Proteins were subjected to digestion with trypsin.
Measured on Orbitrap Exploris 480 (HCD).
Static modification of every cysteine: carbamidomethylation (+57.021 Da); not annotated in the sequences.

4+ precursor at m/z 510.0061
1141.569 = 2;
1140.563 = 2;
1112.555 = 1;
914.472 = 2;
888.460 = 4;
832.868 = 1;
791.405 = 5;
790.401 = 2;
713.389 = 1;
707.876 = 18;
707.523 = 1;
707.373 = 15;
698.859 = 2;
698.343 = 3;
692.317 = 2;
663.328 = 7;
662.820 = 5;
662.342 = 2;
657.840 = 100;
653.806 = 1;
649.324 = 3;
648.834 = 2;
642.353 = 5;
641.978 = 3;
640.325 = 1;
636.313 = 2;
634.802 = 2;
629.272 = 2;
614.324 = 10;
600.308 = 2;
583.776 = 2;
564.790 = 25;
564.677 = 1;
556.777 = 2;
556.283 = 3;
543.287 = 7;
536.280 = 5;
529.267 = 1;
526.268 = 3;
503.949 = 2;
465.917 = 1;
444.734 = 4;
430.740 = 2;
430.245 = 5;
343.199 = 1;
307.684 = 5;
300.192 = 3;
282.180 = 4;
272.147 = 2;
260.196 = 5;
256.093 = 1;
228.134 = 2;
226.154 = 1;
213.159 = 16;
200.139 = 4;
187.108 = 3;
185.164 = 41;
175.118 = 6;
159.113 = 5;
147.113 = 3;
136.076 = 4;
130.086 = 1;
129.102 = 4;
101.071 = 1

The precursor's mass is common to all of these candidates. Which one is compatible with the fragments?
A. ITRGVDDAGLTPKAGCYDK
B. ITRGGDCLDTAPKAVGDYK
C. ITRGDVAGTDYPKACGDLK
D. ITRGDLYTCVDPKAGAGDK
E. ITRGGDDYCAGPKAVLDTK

C - ITRGDVAGTDYPKACGDLK.

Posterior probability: 99%
Peaks accounted for: 129.102 y1-H2O | 130.086 y1-NH3 | 136.076 imm. Y | 147.113 y1 | 260.196 y2 | 272.147 b5++ | 444.734 y8++ | 526.268 y9++ | 543.287 b5 | 583.776 y10++ | 641.978 y18+++ | 642.353 b6 | 653.806 y12-H2O++ | 662.820 y12++ | 713.389 b7 | 791.405 y7 | 888.460 y8